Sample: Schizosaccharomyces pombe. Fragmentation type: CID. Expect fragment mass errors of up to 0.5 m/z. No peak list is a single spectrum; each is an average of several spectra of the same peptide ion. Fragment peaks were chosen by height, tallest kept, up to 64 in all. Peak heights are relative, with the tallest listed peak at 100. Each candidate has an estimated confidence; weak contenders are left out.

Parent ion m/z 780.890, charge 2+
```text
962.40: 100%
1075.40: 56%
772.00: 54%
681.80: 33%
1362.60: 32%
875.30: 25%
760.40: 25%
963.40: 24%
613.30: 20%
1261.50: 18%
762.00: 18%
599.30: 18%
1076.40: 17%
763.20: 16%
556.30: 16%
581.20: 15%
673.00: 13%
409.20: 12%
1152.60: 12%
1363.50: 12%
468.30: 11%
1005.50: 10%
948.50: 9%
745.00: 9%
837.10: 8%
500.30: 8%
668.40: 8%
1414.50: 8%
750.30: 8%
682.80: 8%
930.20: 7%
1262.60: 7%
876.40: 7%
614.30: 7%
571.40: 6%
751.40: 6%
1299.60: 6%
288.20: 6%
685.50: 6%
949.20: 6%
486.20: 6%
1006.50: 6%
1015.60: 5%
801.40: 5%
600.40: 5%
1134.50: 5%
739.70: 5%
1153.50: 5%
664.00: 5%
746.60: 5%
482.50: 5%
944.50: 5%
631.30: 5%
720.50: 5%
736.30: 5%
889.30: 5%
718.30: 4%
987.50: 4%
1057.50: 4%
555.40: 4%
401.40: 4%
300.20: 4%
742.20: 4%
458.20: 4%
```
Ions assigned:
y8: 962.40
y9: 1075.40
precursor-H2O++: 772.00
y11++: 681.80
y11: 1362.60
y7: 875.30
y6: 760.40
y8 13C: 963.40
y5: 613.30
y10: 1261.50
b5: 599.30
y9 13C: 1076.40
y4: 556.30
b5-H2O: 581.20
y11-H2O++: 673.00
y3: 409.20
b10: 1152.60
y11 13C: 1363.50
b4-H2O: 468.30
b9: 1005.50
b8: 948.50
b6-H2O: 668.40
y10 13C: 1262.60
y7 13C: 876.40
y5 13C: 614.30
a5: 571.40
b11: 1299.60
b4: 486.20
b9 13C: 1006.50
b7: 801.40
b5 13C: 600.40
b10-H2O: 1134.50
b10 13C: 1153.50
y8-H2O: 944.50
y10++: 631.30
b9-H2O: 987.50
y9-H2O: 1057.50
b3: 300.20
a4: 458.20
Rank 1: VVTWISDFGFFDK
Probability correct: 99%
Explained intensity: 79%; Protein: Phosphatidylethanolamine N-methyltransferase (cho2, O74787); Species: Schizosaccharomyces pombe; Stretches of unproven order: D12-K13